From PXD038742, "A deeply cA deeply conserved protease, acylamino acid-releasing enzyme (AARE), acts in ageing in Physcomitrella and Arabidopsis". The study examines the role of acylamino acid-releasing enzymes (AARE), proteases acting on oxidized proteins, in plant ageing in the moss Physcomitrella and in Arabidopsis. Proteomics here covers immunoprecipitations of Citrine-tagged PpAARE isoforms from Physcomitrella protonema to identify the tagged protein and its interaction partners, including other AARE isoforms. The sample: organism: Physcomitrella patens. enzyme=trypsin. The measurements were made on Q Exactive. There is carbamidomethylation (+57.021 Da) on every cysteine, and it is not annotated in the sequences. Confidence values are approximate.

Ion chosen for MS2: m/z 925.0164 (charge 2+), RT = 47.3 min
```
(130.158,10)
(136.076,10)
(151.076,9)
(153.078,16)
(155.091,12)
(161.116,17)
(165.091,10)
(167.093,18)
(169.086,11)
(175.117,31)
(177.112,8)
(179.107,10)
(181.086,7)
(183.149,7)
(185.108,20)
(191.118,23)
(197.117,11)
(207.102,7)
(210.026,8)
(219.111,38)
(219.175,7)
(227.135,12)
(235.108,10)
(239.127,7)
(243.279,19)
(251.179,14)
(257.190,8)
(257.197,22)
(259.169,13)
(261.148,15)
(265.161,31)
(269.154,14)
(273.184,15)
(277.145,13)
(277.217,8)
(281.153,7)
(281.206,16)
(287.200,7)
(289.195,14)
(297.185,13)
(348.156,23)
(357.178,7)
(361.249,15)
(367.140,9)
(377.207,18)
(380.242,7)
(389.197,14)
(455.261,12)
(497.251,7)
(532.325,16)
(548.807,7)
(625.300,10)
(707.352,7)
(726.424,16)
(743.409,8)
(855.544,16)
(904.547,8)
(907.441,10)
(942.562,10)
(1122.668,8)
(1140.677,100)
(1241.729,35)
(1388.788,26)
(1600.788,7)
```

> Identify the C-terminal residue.
Arginine (R).

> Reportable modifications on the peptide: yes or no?
No.

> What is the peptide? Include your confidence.
AFELFTPTSPLLPFIR
ID confidence: 99%
Not ruled out: nothing close

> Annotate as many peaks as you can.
{"y1": 175.117, "a2": 191.118, "b2": 219.111, "b3": 348.156, "y4": 532.325, "y7": 855.544, "b8": 907.441, "y8": 942.562, "y10-H2O": 1122.668, "y10": 1140.677, "y11": 1241.729, "y12": 1388.788}

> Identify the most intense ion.
m/z 1140.677: y10, the last 10 residues (PTSPLLPFIR), charge 1+.

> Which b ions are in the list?
b2, b3 and b8.